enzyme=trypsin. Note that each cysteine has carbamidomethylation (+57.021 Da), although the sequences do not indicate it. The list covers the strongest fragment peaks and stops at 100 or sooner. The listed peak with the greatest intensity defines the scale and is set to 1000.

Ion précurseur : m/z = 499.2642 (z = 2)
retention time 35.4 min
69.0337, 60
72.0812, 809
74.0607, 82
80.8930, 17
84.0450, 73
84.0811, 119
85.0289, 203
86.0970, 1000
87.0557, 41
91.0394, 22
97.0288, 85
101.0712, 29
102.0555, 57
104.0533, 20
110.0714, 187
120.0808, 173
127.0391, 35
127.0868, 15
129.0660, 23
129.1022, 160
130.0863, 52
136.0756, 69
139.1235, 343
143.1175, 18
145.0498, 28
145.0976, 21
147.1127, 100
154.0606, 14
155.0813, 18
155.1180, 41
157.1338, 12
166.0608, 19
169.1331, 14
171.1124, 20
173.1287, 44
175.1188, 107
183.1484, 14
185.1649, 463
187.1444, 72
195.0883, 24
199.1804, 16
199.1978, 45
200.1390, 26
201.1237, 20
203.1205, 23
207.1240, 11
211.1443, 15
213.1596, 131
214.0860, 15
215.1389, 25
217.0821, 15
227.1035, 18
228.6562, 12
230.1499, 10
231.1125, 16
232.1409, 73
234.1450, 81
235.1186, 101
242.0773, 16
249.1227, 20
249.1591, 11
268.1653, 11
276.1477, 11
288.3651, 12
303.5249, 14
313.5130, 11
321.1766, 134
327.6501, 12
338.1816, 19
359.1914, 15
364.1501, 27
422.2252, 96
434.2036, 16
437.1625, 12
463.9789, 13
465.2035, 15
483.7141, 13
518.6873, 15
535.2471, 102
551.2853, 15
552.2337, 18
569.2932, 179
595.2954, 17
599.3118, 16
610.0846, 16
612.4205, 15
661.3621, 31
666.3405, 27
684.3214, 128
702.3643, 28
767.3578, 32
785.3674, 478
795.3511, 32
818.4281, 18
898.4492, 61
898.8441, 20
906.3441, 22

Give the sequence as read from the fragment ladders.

Charge 2+ and m/z 499.2642 put the neutral mass of the precursor at 996.514 Da.

y series, C-terminal end first, starting from the mass of water plus a proton (19.018):
y1 147.1127: +128.0949 = K
y2 234.1450: +87.0323 = S
y3 321.1766: +87.0316 = S
y4 422.2252: +101.0486 = T
y5 569.2932: +147.0680 = F
y6 684.3214: +115.0282 = D
y7 785.3674: +101.0460 = T
y8 898.4492: +113.0818 = L/I
Last y -> MH+ (whole peptide): 99.07 = V

Peptide: VLTDFTSSK | calculated mass: 996.513 Da. These steps cannot tell L from I.

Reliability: near certain, 99%
Ions assigned: y1 at 147.1127; y2 at 234.1450; y3 at 321.1766; y4 at 422.2252; y5 at 569.2932; y6 at 684.3214; y7 at 785.3674; y8 at 898.4492; b2 at 213.1596; y1-H2O at 129.1022; y1-NH3 at 130.0863; y5-H2O at 551.2853; y5-H2O++ at 276.1477; y7-H2O at 767.3578; a2 at 185.1649; LT-CO internal at 187.1444; LT internal at 215.1389; TD internal at 217.0821; FT-H2O internal at 231.1125; FT internal at 249.1227; TDF internal at 364.1501; Imm-V at 72.0812; Imm-T at 74.0607; Imm-K-NH3 at 84.0811; Imm-L/I at 86.0970; Imm-F at 120.0808